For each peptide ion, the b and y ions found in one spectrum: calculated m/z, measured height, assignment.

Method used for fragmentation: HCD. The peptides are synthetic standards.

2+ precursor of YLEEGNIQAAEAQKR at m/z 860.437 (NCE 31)
175.119 = 24.0 "y1"
277.155 = 45.0 "b2"
303.214 = 9.0 "y2"
406.197 = 21.0 "b3"
431.272 = 10.0 "y3"
502.310 = 30.0 "y4"
507.788 = 2.0 "y9(2+)"
535.240 = 9.0 "b4"
564.810 = 4.0 "y10(2+)"
592.261 = 4.0 "b5"
593.320 = 15.0 "y11(2+)"
631.352 = 21.0 "y5"
657.842 = 22.0 "y12(2+)"
702.389 = 41.0 "y6"
706.304 = 11.0 "b6"
722.363 = 47.0 "y13(2+)"
773.426 = 67.0 "y7"
778.905 = 16.0 "y14(2+)"
819.388 = 15.0 "b7"
901.485 = 100.0 "y8"
947.447 = 4.0 "b8"
1014.569 = 34.0 "y9"
1018.484 = 4.0 "b9"
1089.521 = 1.0 "b10"
1128.612 = 19.0 "y10"
1185.633 = 45.0 "y11"
1218.564 = 1.0 "b11"
1314.676 = 22.0 "y12"
1443.719 = 17.0 "y13"

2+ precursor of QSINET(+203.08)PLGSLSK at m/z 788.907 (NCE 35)
147.113 = 5.0 "y1"
216.098 = 12.0 "b2"
234.145 = 15.0 "y2"
329.182 = 5.0 "b3"
347.229 = 6.0 "y3"
434.261 = 9.0 "y4"
491.282 = 22.0 "y5"
604.366 = 2.0 "y6"
701.419 = 100.0 "y7"

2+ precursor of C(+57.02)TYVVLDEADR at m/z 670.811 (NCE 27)
175.119 = 15.0 "y1"
262.086 = 39.0 "b2"
290.146 = 3.0 "y2"
425.149 = 38.0 "b3"
490.226 = 12.0 "y4"
524.217 = 31.0 "b4"
540.272 = 3.0 "y9(2+)"
605.253 = 30.0 "y5"
623.286 = 12.0 "b5"
718.337 = 66.0 "y6"
817.405 = 100.0 "y7"
916.473 = 54.0 "y8"
1079.537 = 63.0 "y9"